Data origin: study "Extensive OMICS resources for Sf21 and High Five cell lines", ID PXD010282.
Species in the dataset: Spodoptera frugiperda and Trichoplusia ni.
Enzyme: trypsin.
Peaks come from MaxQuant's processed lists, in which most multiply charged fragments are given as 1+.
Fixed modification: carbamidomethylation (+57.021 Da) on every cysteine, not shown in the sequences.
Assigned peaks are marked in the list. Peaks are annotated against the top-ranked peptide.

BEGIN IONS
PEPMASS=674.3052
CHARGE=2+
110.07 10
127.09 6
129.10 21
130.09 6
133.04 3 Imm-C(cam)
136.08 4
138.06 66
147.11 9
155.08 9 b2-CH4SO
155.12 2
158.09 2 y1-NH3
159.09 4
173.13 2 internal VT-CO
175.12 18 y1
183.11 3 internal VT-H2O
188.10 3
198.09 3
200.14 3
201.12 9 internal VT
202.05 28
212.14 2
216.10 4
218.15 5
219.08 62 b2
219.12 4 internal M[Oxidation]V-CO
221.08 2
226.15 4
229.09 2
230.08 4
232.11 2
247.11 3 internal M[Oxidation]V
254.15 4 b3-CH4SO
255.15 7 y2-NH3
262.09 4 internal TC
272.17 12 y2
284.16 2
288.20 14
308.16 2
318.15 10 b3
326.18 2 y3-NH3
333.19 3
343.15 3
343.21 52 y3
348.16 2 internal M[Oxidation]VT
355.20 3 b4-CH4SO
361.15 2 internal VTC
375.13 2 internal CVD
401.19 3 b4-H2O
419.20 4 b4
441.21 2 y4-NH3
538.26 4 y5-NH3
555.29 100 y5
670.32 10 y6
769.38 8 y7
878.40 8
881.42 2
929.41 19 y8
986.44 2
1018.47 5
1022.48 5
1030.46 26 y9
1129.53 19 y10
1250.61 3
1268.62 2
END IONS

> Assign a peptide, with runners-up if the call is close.
AM[Oxidation]VTCVDPDAPR (99%)

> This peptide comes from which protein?
Nuclear pore complex protein (SFRICE_019556, A0A2H1WXB2, Spodoptera frugiperda), residues 226 to 237 (shared; other genes: 1).